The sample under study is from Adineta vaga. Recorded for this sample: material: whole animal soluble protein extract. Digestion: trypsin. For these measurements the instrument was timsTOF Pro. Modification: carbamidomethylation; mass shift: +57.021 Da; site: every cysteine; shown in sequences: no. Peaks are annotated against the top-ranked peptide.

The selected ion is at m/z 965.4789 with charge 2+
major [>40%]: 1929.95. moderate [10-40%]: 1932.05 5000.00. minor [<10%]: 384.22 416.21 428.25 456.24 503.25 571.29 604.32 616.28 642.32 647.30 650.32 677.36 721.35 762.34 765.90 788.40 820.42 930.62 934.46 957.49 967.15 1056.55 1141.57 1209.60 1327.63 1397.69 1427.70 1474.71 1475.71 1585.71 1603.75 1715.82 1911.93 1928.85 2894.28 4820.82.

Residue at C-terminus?
That is lysine (K).

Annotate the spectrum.
416.21 y4; 428.25 a4; 456.24 b4; 503.25 y5; 642.32 b6-H2O; 650.32 y6; 721.35 y7; 788.40 b7; 820.42 y8; 957.49 y9; 1209.60 b11; 1327.63 y13; 1427.70 b13; 1474.71 y14; 1585.71 y15-H2O; 1603.75 y15; 1929.95 p

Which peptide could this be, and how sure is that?
1. VNIEFGQANHVAFSPDGK	99%

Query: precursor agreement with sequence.
Referenced to the computed m/z of 965.4763, the error is +2.7 ppm.